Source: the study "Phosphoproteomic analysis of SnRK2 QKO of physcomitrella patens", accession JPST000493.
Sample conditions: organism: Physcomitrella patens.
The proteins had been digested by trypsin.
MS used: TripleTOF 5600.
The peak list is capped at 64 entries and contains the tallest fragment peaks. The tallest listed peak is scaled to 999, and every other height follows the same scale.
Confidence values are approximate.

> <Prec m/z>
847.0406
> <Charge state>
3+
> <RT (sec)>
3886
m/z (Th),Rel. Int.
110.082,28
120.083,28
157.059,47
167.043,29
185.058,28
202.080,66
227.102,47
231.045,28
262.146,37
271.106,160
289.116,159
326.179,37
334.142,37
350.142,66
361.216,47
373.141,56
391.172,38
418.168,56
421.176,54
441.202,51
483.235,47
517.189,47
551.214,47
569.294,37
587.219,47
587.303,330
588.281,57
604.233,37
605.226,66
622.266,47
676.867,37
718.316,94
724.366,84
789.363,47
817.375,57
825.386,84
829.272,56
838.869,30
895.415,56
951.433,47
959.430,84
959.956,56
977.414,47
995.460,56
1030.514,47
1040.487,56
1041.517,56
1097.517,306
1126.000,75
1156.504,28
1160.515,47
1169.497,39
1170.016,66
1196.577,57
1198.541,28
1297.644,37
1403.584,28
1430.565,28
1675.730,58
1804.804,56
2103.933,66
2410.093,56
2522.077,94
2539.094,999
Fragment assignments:
y5 587.303
y6 +H 724.366
y10 1040.487
y11 +G 1097.517
y12 +V 1196.577
y13 +T 1297.644
y15 +VC[+305.0682] 1804.804
y16^2 +I 959.430
y18 +DA 2103.933
y19^2 +F 1126.000
y20^2 +S 1169.497
b2 +SN 202.080
b3 +S 289.116
b5 +FD 551.214
y5-H2O 569.294
y9-H2O^2 483.235
y20-H2O^2 1160.515
b2-NH3 185.058
b3-H2O 271.106
b4-H2O 418.168
b6-H2O 604.233
b6-NH3 605.226
b7-NH3 718.316
b8-NH3 817.375
parent 2539.094
int(PE) 227.102
int(FDA) 334.142
imm(F) 120.083
Peptide candidates:
#1 SNSFDAIVC[+305.0682]TVGGGTTHPEVDK: 90%
Monoisotopic mass: 2538.1003 Da
Cleavages seen: 12 of 21
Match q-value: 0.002
Observed mass: 2538.100 Da
Residues the ladder does not order: S1-N2, V8-C9, G13-T16, P18-K22